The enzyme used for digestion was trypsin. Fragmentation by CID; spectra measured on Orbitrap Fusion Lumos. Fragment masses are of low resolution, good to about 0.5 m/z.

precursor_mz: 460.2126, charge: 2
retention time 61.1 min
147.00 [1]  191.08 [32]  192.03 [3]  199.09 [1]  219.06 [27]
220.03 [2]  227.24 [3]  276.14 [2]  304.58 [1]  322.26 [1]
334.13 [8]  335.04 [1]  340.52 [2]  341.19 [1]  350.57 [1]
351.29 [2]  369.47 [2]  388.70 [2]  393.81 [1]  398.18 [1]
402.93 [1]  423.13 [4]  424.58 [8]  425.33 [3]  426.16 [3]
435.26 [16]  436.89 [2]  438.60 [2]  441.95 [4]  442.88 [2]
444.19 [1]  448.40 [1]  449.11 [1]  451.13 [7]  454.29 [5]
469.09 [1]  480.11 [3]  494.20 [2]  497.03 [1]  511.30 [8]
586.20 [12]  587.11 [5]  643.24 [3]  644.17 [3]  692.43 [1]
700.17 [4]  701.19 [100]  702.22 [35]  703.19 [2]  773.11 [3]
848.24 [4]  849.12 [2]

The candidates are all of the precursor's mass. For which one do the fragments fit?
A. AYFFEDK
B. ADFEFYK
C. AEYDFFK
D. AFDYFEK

Pick D, AFDYFEK. Matching the b and y ions to the spectrum gives 4 for A, 6 for B, 4 for C and 13 for D.

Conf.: confident
Matched peaks: 701.19 = y5+; 702.22 = y5+ isotope; 191.08 = a2+; 219.06 = b2+; 586.20 = y4+; 334.13 = b3+; 424.58 = y6++; 451.13 = parent-H2O++; 587.11 = y4+ isotope; 423.13 = y3+; 848.24 = y6+; 480.11 = b4-NH3+; 773.11 = b6+; 644.17 = b5+; 276.14 = y2+; 849.12 = y6+ isotope